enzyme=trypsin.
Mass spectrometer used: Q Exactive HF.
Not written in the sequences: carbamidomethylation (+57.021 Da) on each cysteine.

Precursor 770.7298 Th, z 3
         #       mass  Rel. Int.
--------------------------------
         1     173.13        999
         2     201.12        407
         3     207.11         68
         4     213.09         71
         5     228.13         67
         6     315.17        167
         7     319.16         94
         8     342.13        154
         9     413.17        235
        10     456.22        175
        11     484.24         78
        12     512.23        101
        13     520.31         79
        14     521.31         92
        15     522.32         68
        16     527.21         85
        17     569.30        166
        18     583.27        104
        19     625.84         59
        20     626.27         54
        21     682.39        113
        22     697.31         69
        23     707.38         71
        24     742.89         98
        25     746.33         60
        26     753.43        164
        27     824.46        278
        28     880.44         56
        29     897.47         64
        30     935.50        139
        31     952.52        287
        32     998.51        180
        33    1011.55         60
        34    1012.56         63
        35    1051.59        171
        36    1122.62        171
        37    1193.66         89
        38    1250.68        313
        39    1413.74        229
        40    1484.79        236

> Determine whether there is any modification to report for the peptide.
No, none to report.

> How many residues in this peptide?
Peptide length = 23 residues.

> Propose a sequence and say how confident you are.
SINPDEAVAYGAAVQAAILHGDK (99%)

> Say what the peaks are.
| m/z | ion |
|---|---|
| 173.13 | a2 |
| 201.12 | b2 |
| 213.09 | internal PD |
| 228.13 | internal IN |
| 315.17 | b3 |
| 319.16 | y3 |
| 342.13 | internal PDE |
| 413.17 | internal PDEA |
| 456.22 | y4 |
| 512.23 | internal PDEAV |
| 569.30 | y5 |
| 583.27 | internal PDEAVA |
| 625.84 | y13(2+) |
| 682.39 | y6 |
| 707.38 | y14(2+) |
| 742.89 | y15(2+) |
| 753.43 | y7 |
| 824.46 | y8 |
| 935.50 | y9-17 |
| 952.52 | y9 |
| 998.51 | y20(2+) |
| 1051.59 | y10 |
| 1122.62 | y11 |
| 1193.66 | y12 |
| 1250.68 | y13 |
| 1413.74 | y14 |
| 1484.79 | y15 |